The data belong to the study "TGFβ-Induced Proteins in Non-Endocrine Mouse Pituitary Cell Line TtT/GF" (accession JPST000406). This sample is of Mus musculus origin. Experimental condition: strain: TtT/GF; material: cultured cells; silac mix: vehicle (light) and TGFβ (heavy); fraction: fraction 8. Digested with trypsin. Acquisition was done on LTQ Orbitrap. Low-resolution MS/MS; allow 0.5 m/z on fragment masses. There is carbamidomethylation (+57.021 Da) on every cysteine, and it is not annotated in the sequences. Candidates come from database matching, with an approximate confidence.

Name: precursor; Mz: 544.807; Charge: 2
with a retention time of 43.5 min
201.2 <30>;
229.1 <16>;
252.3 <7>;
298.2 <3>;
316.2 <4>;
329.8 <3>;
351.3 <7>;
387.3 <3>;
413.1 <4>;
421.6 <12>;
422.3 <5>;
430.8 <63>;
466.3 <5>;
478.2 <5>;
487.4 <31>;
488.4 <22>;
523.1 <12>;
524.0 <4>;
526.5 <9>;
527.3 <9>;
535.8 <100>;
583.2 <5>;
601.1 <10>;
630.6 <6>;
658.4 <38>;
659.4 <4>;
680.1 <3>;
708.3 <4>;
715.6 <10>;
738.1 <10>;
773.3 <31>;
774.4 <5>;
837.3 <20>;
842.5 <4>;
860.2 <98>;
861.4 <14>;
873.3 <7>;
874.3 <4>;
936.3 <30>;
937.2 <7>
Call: DLSDGIHVVK[Label:13C(6)]
Est. probability: 99%
Modifications: a heavy SILAC label on K10 | Chemical formula: C41[13C]6H79N13O16 | Calculated mass: 1087.5969 Da | Backbone bonds with an ion: 8 of 9 | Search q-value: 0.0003 | Source protein: Cytoskeleton-associated protein 4 (Ckap4, Q8BMK4) | Position in protein: 193-202 | Protein's organism: Mus musculus | Precursor neutral mass: 1087.599 Da | Order not shown by the fragments: G5-I6
Peak annotations: 201.2 is a2, 229.1 is b2, 252.3 is y2, 298.2 is b3-H2O, 316.2 is b3, 329.8 is y6++, 351.3 is y3, 387.3 is y7++, 413.1 is b4-H2O, 421.6 is y8-H2O++, 430.8 is y8++ or b4, 487.4 is y9++, 535.8 is precursor-H2O++, 601.1 is b6, 658.4 is y6, 659.4 is y6 13C, 738.1 is b7, 773.3 is y7, 774.4 is y7 13C, 837.3 is b8, 842.5 is y8-H2O, 860.2 is y8, 936.3 is b9, 937.2 is b9 13C